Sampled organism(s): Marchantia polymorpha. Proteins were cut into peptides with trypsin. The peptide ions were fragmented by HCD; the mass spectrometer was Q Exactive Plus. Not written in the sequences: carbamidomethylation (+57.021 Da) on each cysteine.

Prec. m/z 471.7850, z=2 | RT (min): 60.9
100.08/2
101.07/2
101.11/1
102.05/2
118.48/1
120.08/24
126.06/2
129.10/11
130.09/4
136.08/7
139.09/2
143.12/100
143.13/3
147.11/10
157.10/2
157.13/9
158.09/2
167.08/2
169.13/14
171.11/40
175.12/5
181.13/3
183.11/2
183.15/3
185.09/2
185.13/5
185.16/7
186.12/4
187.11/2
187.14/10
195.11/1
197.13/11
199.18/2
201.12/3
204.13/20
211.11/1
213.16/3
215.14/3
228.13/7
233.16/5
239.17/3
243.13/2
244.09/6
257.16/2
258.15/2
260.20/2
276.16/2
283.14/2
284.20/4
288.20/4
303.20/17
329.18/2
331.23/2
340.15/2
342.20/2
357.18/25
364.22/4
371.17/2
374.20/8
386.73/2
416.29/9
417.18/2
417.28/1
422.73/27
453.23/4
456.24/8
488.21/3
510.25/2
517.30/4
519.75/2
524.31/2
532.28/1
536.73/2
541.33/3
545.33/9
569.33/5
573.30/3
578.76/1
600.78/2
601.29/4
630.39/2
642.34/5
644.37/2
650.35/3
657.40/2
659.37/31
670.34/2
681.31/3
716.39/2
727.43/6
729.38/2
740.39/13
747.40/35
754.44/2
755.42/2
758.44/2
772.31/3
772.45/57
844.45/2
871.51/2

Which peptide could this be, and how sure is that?
AVLNELVGK - 0.99

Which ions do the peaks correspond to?
101.11 imm K
102.05 imm E
129.10 y(1)-H2O
130.09 y(1)-NH3
143.12 a(2)
147.11 y(1)
157.10 internal-VG
171.11 b(2)
185.16 internal-VL-CO
186.12 y(2)-H2O
187.11 y(2)-NH3
204.13 y(2)
213.16 internal-VL
215.14 internal-EL-CO
228.13 internal-LN
243.13 internal-EL
244.09 internal-NE
284.20 b(3)
303.20 y(3)
342.20 internal-ELV
357.18 internal-LNE
386.73 y(7)(2+)
416.29 y(4)
456.24 internal-VLNE
510.25 b(5)-NH3
545.33 y(5)
642.34 y(6)-NH3
659.37 y(6)
754.44 y(7)-H2O
755.42 y(7)-NH3
772.45 y(7)
871.51 y(8)
Another precursor seems to contribute: VPPGFDALK (2+), giving b(2) 197.13, y(2) 260.20, y(3) 331.23, y(6) 650.35, y(7) 747.40, y(8) 844.45